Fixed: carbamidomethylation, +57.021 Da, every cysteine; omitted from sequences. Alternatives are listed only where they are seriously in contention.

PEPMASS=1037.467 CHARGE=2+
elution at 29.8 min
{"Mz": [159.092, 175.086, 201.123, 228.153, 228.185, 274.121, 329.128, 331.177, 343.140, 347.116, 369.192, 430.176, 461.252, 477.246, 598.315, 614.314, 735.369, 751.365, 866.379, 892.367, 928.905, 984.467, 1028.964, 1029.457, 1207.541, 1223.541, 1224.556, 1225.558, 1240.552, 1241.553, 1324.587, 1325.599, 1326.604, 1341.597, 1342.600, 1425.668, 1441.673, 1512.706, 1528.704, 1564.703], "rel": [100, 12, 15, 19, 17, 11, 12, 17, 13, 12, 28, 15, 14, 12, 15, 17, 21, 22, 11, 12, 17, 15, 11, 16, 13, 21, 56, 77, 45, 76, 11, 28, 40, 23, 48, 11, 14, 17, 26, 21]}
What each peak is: immonium W 159.092 | y10 1240.552 | b3-H2O 369.192 | y11 1341.597 | y6 751.365 | y2-H2O 331.177 | y15-NH3^2 928.905 | y8 1029.457 | b2 201.123 | y4 477.246 | y11-NH3 1324.587 | precursor-NH3^2 1028.964
Sequence: ISWCSVTPNYDHHGAW(+15.99)K (confidence 0.25); ISWCSVTPNYDH(+15.99)HGAWK (confidence 0.10)
Neutral mass: 2072.919 Da

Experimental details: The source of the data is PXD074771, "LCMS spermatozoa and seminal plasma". Species of origin: Equus caballus. Paired proteomic comparison of seminal plasma and spermatozoa fractions obtained from the same ejaculates of adult stallions. The aim is to compare abundance-based functional specialization between the two semen compartments. Sample conditions: material: seminal plasma. Proteolysis: trypsin. These are HCD spectra acquired on Q Exactive HF.